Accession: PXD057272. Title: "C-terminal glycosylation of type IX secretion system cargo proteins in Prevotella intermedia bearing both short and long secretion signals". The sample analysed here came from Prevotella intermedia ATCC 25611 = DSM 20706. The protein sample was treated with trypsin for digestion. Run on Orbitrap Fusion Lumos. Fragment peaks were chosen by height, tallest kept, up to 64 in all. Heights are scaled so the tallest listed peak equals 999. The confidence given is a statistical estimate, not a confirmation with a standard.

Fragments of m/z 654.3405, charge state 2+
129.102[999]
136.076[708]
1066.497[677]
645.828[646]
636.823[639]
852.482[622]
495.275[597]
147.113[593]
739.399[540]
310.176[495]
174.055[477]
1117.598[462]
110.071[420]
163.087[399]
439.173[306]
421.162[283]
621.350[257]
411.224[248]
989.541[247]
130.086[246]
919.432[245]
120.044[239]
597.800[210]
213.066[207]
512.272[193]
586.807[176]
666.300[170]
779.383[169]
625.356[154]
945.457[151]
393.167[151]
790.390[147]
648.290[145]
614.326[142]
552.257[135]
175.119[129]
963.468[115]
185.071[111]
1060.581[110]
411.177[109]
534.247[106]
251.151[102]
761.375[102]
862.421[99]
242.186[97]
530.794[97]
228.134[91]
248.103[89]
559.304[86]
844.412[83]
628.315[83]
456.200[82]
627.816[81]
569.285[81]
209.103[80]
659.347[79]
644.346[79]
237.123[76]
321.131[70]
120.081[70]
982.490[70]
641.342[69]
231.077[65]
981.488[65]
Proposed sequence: W(kyn)GAHLNLTTYK
Confidence in the match: 90%
Precursor error: -0.4 ppm
Share of listed intensity explained: 59%
Bond coverage: 10 of 10
Neutral mass: 1306.666 Da
Stretches of unproven order: none
Explained peaks: 110.071 imm. H; 129.102 y1-H2O; 130.086 y1-NH3; 136.076 imm. Y; 147.113 y1; 163.087 a1; 209.103 internal AH; 228.134 internal LN; 248.103 b2; 251.151 internal HL; 310.176 y2; 411.224 y3; 456.200 b4; 495.275 y8^2; 512.272 y4; 530.794 y9^2; 559.304 y10^2; 569.285 b5; 625.356 y5; 645.828 parent-NH3^2; 666.300 b6-NH3; 739.399 y6; 779.383 b7-NH3; 852.482 y7; 981.488 b9-NH3; 982.490 b9-NH3+i; 989.541 y8; 1060.581 y9; 1117.598 y10